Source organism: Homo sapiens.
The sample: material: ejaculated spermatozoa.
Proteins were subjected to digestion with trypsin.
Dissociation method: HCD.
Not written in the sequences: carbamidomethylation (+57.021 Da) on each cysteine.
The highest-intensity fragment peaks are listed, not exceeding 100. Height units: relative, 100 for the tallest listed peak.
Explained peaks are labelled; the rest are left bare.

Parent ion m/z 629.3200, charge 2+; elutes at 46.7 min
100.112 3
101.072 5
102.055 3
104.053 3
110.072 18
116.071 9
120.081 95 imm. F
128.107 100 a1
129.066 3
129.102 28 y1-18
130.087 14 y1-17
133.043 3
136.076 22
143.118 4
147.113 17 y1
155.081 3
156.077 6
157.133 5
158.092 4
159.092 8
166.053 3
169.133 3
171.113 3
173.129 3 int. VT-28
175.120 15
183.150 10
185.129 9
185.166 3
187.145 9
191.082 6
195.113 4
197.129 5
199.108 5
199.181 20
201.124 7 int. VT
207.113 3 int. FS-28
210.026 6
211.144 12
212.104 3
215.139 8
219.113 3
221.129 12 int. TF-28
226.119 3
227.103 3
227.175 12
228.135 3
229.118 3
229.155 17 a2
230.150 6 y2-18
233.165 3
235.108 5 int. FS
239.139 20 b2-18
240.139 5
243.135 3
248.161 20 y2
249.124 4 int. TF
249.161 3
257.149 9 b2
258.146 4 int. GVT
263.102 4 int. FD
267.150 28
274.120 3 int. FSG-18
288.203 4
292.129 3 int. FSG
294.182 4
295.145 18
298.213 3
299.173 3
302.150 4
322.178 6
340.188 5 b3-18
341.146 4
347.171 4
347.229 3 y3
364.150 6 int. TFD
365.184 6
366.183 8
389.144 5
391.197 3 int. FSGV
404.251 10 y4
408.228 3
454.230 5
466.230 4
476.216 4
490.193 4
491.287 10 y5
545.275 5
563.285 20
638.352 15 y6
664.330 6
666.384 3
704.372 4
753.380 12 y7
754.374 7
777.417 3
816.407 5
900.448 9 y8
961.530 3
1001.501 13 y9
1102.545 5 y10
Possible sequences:
- (ac)-ITTFDFSGVTK (prob. 0.99)
Mods: acetylation on the N-terminus
Molecular formula: C58H88N12O19
Theoretical neutral mass: 1256.6289 Da
Precursor mass error: -2.7 ppm
Backbone bonds with an ion: 10 of 10
Organism: Homo sapiens